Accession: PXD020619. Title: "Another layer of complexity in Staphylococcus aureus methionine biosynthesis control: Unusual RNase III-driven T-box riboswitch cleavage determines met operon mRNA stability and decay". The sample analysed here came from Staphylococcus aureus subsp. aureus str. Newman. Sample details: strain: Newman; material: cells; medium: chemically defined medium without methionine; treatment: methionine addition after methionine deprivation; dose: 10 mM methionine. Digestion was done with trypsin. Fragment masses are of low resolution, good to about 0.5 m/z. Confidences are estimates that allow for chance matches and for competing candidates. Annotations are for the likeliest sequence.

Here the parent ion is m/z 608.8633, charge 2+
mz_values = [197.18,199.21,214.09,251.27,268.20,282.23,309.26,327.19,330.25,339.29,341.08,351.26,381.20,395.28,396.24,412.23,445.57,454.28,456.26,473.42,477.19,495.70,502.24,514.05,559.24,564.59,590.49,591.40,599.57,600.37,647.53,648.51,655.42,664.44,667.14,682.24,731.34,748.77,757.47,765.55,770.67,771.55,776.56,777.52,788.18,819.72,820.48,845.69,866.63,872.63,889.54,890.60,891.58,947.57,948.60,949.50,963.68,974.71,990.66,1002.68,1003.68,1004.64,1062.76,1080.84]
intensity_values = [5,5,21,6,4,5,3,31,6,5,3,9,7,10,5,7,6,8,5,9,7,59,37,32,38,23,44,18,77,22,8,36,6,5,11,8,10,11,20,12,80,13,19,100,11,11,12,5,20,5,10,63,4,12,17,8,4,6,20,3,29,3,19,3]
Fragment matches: 777.52: y6, 599.57: precursor-H2O 2+, 890.60: y7, 559.24: y9 2+, 502.24: y8 2+, 648.51: y5, 327.19: b3, 1003.68: y8, 214.09: b2, 866.63: b7, 1062.76: b9, 351.26: y3, 412.23: a4, 197.18: b2-NH3, 872.63: y7-H2O, 891.58: y7 13C, 963.68: b8, 309.26: b3-H2O, 1004.64: y8 13C
Candidate: VNLIEMR[Label:13C(6)15N(4)]PVK[Label:13C(6)15N(2)], very strong, 99%
Chemical formula: C41[13C]12H95N9[15N]6O14S; Calculated mass: 1215.7128 Da; Precursor error: -0.6 ppm; Share of listed intensity explained: 46%; Bond coverage: 8 of 9; Protein's organism: Staphylococcus aureus; Measured neutral mass: 1215.712 Da; Stretches of unproven order: M6-R7